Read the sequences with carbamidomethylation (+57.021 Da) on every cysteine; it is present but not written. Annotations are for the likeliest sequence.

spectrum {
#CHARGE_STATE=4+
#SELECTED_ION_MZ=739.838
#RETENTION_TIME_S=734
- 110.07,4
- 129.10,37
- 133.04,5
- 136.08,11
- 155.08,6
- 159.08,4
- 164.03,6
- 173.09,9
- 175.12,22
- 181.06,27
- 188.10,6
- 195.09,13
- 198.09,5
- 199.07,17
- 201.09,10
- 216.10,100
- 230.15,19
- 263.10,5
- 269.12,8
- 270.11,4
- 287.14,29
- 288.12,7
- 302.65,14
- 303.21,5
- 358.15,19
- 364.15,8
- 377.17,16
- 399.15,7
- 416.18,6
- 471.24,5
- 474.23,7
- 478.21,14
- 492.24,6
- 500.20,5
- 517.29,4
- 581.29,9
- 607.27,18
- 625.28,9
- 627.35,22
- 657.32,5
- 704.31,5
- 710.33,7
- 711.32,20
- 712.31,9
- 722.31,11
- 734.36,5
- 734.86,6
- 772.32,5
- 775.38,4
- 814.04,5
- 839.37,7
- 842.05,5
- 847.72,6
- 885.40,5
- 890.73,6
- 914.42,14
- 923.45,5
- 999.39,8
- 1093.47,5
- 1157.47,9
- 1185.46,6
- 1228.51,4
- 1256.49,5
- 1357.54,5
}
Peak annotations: y1+ 175.12 | y2+ 303.21 | y4+ 581.29 | y5+ 710.33 | y6+ 839.37 | y7+ 999.39 | y7++ 500.20 | y9+ 1185.46 | y10+ 1256.49 | y11+ 1357.54 | y21+++ 814.04 | y22+++ 847.72 | y23+++ 890.73 | y24+++ 914.42 | b2+ 216.10 | b3+ 287.14 | b4+ 416.18 | y4-CH4SO+ 517.29 | b2-H2O+ 198.09 | b2-NH3+ 199.07 | b3-H2O+ 269.12 | b3-NH3+ 270.11 | b4-NH3+ 399.15 | b10-H2O++ 492.24 | a2+ 188.10 | int AT-H2O 155.08 | int TG 159.08 | int AT 173.09 | int GH 195.09 | int AE 201.09 | int ETG 288.12 | int GHY 358.15 | immonium H 110.07 | immonium C(cam) 133.04 | immonium Y 136.08
Candidates:
1. SQAETGEIKGHYLNATAGT[Formyl]CEEM[Oxidation]MKR: 45%
2. SQAETGEIKGHYLNAT[Formyl]AGTCEEMM[Oxidation]KR: 20%
3. SQAETGEIKGHYLNAT[Formyl]AGTCEEM[Oxidation]MKR: 20%
4. none of these: 15%

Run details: The origin of the sample is Brachypodium distachyon. Sample details: material: leaf; health: healthy; extract: co-immunoprecipitation eluate, in-gel trypsin digest. The digesting enzyme was trypsin. The fragmentation method was HCD, and the measurements were made on Q Exactive HF.